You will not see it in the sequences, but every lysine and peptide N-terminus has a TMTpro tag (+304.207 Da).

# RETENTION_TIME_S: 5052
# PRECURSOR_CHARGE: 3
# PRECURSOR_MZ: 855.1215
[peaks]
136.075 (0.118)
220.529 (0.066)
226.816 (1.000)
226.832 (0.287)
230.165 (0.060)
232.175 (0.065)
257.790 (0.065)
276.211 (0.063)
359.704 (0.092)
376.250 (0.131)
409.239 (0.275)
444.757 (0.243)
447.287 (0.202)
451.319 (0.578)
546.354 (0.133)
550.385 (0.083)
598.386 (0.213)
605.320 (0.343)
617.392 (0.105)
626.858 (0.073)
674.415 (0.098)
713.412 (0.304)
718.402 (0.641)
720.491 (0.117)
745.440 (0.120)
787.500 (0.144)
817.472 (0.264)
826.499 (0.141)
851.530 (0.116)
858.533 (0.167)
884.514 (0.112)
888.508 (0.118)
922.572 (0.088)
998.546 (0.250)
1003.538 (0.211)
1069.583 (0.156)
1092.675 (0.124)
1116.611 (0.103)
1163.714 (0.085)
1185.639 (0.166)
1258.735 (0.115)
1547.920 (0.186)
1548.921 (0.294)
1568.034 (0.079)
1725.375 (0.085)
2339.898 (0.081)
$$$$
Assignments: y1 +K = 451.319, y2 +F = 598.386, y3 +D = 713.412, y4 +I = 826.499, y6 +GD = 998.546, y7 +A = 1069.583, b4 = 605.320, b5 +I = 718.402, b6 +V = 817.472, b7 +A = 888.508, b8 +D = 1003.538, b9 +L = 1116.611, b10-H2O = 1185.639, imm Y = 136.075
Hits:
1) GGGEIVADLSYQAGDIDFK (confident)
Modified residues: only the fixed ones | Chemical formula: C102[13C]14H181N23[15N]4O37 | Monoisotopic mass: 2562.3463 Da | Precursor mass error: -1.4 ppm | Matched intensity: 42% | Bond coverage: 12 of 18 | Taxon: Bdellovibrio bacteriovorus | Observed mass: 2562.343 Da | Stretches of unproven order: G1-E4, S10-Q12, G14-D15

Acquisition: Species sampled: Bdellovibrio bacteriovorus HD100. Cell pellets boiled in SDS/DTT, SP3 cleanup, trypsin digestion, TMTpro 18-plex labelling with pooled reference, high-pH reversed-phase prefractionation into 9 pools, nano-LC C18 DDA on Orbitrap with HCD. The sample: strain: HD100 and K-12 MG1655; material: cell pellet; genotype: wild type; medium: Ca/HEPES buffer. Digestion enzyme: trypsin. Which instrument? Orbitrap Fusion Lumos.